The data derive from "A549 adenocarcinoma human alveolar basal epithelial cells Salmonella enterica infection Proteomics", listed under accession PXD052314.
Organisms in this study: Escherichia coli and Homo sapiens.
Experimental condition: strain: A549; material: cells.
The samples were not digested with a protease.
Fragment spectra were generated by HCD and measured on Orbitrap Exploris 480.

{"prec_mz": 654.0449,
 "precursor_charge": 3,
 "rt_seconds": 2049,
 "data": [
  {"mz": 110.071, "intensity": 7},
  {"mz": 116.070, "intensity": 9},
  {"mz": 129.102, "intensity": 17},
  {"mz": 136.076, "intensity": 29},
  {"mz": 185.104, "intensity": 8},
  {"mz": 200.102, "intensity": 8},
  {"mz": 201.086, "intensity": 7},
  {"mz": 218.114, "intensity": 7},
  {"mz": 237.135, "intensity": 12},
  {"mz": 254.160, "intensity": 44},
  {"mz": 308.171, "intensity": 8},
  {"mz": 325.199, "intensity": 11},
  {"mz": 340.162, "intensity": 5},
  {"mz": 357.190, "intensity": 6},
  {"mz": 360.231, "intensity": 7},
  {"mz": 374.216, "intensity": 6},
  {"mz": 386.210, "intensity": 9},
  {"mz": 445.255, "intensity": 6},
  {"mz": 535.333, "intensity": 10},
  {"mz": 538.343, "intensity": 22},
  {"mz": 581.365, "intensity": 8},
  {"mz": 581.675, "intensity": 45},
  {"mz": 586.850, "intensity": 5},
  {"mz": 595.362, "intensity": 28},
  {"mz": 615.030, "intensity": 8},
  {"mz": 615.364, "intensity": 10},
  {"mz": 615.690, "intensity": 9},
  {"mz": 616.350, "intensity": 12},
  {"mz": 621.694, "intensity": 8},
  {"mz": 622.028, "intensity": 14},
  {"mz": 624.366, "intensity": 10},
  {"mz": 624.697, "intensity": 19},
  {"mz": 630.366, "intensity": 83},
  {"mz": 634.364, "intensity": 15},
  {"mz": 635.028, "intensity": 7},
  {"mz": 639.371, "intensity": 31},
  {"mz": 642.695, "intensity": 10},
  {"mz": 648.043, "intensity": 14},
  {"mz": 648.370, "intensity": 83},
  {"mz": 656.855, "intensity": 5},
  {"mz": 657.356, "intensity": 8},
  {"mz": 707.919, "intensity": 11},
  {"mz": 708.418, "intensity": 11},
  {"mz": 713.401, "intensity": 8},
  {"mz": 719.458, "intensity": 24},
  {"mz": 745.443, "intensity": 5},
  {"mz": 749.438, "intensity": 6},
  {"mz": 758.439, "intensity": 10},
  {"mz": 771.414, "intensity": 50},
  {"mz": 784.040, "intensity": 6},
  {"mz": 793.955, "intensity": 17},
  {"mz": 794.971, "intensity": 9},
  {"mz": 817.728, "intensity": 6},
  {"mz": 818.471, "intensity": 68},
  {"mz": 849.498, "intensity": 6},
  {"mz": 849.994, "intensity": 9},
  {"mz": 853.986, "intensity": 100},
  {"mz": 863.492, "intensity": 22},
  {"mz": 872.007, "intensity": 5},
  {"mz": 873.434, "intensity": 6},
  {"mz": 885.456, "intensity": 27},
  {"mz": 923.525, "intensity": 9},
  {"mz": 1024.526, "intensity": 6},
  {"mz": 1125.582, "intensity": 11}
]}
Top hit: PRAPIIAVTRNPQTARQA
ID confidence: confident, 99%
Modified residues: none | Formula: C84H146N30O24 | Error: +0.1 ppm | Intensity explained: 65% | Bond coverage: 12 of 17 | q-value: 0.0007 | Protein match: Pyruvate kinase PKM (PKM, P14618) | Protein positions: 446-463 | Species: Homo sapiens | Measured neutral mass: 1959.113 Da
Peaks accounted for:
853.986 y16 2+
648.370 prec-NH3 3+
818.471 y15 2+
771.414 y7
254.160 b2
595.362 b11 2+
885.456 y8
719.458 b7
538.343 b10 2+
863.492 b16-NH3 2+
793.955 b15 2+
648.043 prec-H2O 3+
622.028 y17 3+ isotope
237.135 b2-NH3
708.418 b13 2+ isotope
707.919 b13 2+
325.199 b3
1125.582 y10-NH3
535.333 b5
758.439 b14 2+
386.210 y7 2+
923.525 y17-NH3 2+
621.694 y17 3+
657.356 y12 2+ isotope
308.171 b3-NH3
713.401 y13 2+
200.102 y2-H2O
201.086 y2-NH3
218.114 y2
360.231 b7 2+
374.216 y3
749.438 b14-H2O 2+
445.255 y4
357.190 y3-NH3
1024.526 y9-NH3
656.855 y12 2+
340.162 int NPQ
586.850 b11-NH3 2+
872.007 b16 2+